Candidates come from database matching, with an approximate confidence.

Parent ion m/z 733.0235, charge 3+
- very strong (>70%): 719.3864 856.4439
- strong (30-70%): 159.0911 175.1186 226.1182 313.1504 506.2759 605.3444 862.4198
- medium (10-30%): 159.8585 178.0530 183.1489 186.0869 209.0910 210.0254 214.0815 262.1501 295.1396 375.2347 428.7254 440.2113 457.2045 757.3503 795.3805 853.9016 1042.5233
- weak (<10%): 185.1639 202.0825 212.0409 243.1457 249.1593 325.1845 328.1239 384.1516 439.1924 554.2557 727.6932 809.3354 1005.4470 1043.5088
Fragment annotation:
175.1186,y(1) +R
262.1501,y(2) +S
375.2347,y(3) +I
506.2759,y(4) +M
605.3444,y(5) +V
719.3864,y(6) +N
856.4439,y(7) +H
428.7254,y(7)++
1042.5233,y(8) +W
757.3503,y(12)++
862.4198,y(14)++ +PL
853.9016,y(14)-NH3++
214.0815,b(3)-H2O
328.1239,b(4)-H2O
457.2045,b(5)-NH3
554.2557,b(6)-NH3
202.0825,internal-SN
243.1457,internal-NK
325.1845,internal-PLN
440.2113,internal-PLND
159.0911,imm(W)
Peptide: GSSNKPLNDNQWHNVMISR
Assignment confidence: high, 99%
Mods: none; Chemical formula: C92H145N31O30S; Calculated monoisotopic mass: 2196.0494 Da; Backbone bonds with an ion: 10 of 18; Protein match: Neurexin-1 (NRXN1, Q9ULB1); Observed mass: 2196.049 Da

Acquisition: The sample analysed here came from Homo sapiens. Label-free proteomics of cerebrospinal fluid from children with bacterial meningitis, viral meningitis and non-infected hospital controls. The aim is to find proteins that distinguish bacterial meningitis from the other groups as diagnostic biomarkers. Conditions of this sample: material: cerebrospinal fluid. The digestion used trypsin. What were the spectra measured on? Q Exactive. Fragment peaks have been charge-reduced to 1+ wherever their charge could be determined.